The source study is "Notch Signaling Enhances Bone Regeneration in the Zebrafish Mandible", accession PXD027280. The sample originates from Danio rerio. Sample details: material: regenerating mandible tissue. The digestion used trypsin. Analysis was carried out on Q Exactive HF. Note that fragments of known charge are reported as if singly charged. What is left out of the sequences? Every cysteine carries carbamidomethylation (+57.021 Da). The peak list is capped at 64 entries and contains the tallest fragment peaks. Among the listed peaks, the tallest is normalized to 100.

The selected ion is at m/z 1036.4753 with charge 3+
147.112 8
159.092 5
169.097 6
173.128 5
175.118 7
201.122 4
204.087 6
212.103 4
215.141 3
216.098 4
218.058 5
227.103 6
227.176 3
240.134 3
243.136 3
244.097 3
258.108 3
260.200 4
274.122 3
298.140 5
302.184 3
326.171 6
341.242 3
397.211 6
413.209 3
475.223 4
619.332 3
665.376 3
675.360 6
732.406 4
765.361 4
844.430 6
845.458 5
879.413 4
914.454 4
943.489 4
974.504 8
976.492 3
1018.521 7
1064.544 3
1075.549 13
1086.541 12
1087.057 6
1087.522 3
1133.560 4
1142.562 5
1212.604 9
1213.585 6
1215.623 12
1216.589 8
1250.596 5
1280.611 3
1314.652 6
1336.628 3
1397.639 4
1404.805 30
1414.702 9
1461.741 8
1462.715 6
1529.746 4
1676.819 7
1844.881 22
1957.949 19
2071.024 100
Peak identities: y1 at 175.118, y5 at 675.360, y7 at 845.458, y8 at 974.504, y9 at 1075.549, y10 at 1212.604, y12 at 1414.702, y13 at 1529.746, y13²⁺ at 765.361, y15²⁺ at 879.413, y16 at 1844.881, y17 at 1957.949, y18 at 2071.024, y19²⁺ at 1086.541, y22²⁺ at 1280.611, b2 at 218.058, LS-CO internal at 173.128, LS internal at 201.122, LL internal at 227.176, QE internal at 258.108
Proposed peptide: GCSDQEMQTLLSDLDTTHTEAVLQCVR
Confidence: 0.99
Elemental formula: C125H207N37O49S3
Theoretical neutral mass: 3106.4005 Da
Matched intensity: 51%
Cleavages seen: 15 of 26
Protein match: COMM domain-containing protein 8 (commd8, A0JMG2)
Organism: Danio rerio
Precursor neutral mass: 3106.404 Da